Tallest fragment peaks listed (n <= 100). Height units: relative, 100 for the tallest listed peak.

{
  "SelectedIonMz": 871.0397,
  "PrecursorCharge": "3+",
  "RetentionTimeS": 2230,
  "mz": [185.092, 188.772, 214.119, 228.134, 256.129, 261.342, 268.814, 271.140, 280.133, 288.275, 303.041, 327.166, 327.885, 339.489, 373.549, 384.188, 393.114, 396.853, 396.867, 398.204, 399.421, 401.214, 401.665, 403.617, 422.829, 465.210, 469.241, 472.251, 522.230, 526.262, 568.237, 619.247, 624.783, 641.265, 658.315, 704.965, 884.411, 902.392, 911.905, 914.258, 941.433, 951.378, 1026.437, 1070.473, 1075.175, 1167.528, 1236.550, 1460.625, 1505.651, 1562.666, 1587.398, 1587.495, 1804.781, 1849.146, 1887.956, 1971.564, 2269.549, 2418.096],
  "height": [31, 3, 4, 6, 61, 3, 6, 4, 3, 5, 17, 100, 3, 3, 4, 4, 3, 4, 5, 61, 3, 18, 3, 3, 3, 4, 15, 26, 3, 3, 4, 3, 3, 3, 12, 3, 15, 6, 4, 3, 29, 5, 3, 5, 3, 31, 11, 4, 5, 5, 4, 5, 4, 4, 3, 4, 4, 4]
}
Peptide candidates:
1) [+42.0106]-AAAAAAGPSPGSGPGDS[+79.9663]PEGPEGEAPER [very strong, 99%]
Modified residues: acetylation on the N-terminus and phosphorylation on S17
Elemental formula: C104H160N31O46P
Calculated mass: 2610.0871 Da
Precursor mass error: +3.9 ppm
Organism: Homo sapiens
Order taken from the database: A1-A2, P8-S9, P10-S17, P21-E22, G23-E24, P26-R28
What each peak is: 327.166 [b4], 398.204 [b5], 256.129 [b3], 1167.528 [y11], 185.092 [b2], 941.433 [y9], 472.251 [y4], 401.214 [y3], 884.411 [y8], 469.241 [b6], 658.315 [y6], 1236.550 [y12-H3PO4], 228.134 [a3], 902.392 [y19-H3PO4++], 1505.651 [y15-H3PO4], 951.378 [y19++], 1070.473 [y10], 1562.666 [y16-H3PO4], 384.188 [y3-NH3], 271.140 [internal-AAAG], 214.119 [internal-AAA], 526.262 [b7]

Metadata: Source species: Homo sapiens. The sample: strain: U2OS expressing HA-RelA; material: HA-RelA immunoprecipitate from cell lysate; genotype: stable HA-RelA expression; extract: TiO2 phosphopeptide enrichment; medium: DMEM with 10% fetal bovine serum. Peptides were generated by digestion with trypsin. Instrument = Q Exactive HF; fragmentation = CID.